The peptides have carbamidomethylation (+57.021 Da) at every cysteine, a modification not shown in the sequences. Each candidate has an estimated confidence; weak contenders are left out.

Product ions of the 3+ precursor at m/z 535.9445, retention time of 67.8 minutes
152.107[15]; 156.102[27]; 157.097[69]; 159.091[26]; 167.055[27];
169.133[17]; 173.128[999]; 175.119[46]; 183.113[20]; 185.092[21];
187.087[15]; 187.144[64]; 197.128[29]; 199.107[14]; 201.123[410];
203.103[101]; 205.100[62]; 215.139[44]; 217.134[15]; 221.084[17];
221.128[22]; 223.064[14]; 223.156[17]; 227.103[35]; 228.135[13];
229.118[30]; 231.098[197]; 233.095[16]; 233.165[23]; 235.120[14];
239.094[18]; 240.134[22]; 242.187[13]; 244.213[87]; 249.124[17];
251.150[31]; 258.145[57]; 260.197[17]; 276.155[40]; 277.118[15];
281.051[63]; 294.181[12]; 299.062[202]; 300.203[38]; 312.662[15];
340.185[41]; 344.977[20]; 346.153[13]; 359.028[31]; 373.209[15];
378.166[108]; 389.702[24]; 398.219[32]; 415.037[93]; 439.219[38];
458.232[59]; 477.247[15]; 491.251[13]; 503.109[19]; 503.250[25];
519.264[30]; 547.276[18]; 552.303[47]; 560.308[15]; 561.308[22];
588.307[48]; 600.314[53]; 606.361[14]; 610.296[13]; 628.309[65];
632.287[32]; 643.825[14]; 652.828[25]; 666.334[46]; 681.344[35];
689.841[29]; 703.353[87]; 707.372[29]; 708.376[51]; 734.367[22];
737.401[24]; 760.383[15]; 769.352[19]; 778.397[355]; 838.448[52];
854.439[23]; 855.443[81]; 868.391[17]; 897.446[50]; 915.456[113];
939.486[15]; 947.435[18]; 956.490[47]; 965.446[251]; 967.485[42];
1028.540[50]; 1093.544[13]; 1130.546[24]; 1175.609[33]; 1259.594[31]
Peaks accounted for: {"a2+": 173.13, "b2-H2O+": 183.11, "internal-IT-CO": 187.14, "internal-IT-H2O": 197.13, "internal-PE-CO": 199.11, "b2+": 201.12, "internal-TE-CO": 203.10, "internal-IT": 215.14, "internal-LH-CO": 223.16, "internal-PE": 227.10, "internal-TE": 231.10, "internal-HP": 235.12, "internal-EF-CO": 249.12, "internal-LH": 251.15, "y2-H2O+": 258.15, "y2+": 276.16, "internal-EF": 277.12, "internal-PEL": 340.19, "internal-TEF": 378.17, "y6++": 389.70, "internal-FLH": 398.22, "y3+": 439.22, "y7++": 458.23, "internal-LHPE": 477.25, "internal-ITEF": 491.25, "internal-PELY": 503.25, "y4+": 552.30, "y9++": 588.31, "y10-H2O++": 643.83, "y10++": 652.83, "y5+": 681.34, "y11++": 703.35, "y6-H2O+": 760.38, "y6+": 778.40, "y7-H2O+": 897.45, "y7+": 915.46, "y8+": 1028.54, "y9+": 1175.61}
Suggested sequence: SITEFLHPELYEK - secure
Calculated mass: 1604.8086 Da
Precursor error: +1.9 ppm
Share of listed intensity explained: 60%
Bonds covered: 10 of 12
Neutral mass: 1604.812 Da
Order not fixed by the main ion series: S1-I2, E12-K13
Probably mixed in: DIDGLKPSDFGTWR/3 at m/z 536.27, with y1+ 175.12, b2+ 229.12, y4+ 519.26, y5+ 666.33, y7+ 868.39, y8+ 965.45, y9+ 1093.54

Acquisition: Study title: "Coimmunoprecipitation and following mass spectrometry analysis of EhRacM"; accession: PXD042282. Sample: Entamoeba histolytica HM-1:IMSS. Conditions of this sample: strain: HM-1:IMSS; material: trophozoites; genotype: empty vector (pEhEx-HA mock); treatment: DSP crosslinking; medium: BIS medium; extract: anti-HA co-immunoprecipitation eluate. The protease used was trypsin. The measurements were made on Orbitrap Fusion Lumos.